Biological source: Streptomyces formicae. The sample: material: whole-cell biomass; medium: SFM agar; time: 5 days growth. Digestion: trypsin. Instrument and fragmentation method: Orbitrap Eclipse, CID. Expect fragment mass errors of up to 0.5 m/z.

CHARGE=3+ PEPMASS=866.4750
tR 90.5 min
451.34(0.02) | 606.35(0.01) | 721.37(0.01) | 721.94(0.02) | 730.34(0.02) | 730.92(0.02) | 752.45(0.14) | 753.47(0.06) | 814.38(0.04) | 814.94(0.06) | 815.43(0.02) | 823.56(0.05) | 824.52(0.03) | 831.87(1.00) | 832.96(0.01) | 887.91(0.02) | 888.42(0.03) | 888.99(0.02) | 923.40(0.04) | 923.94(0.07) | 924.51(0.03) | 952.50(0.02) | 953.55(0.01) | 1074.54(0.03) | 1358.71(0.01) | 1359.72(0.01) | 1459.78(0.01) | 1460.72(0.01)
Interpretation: (+304.21)-TLSPGQEVELTWEAPGFK(+304.21)
Conf.: 0.90
Modifications: a TMTpro tag on the N-terminus and a TMTpro tag on K18
Monoisotopic mass: 2596.4034 Da
Explained intensity: 27%
Backbone bonds with an ion: 7 of 17
Source protein: Cupin 2, conserved barrel domain protein (KY5_3464, A0A291QA29)
Position in protein: 41-58
Taxon: Streptomyces formicae
Stretches of unproven order: T1-S3, P4-Q6, E7-L10, E13-A14, P15-F17
Interpreted peaks:
451.34	y1
752.45	y4
952.50	y6
606.35	b3
888.42	b6
1358.71	b10
1459.78	b11
730.34	b11^2+
923.94	b14^2+
1074.54	b17^2+
814.38	b12-H2O^2+
753.47	y4 isotope
953.55	y6 isotope
1460.72	b11 isotope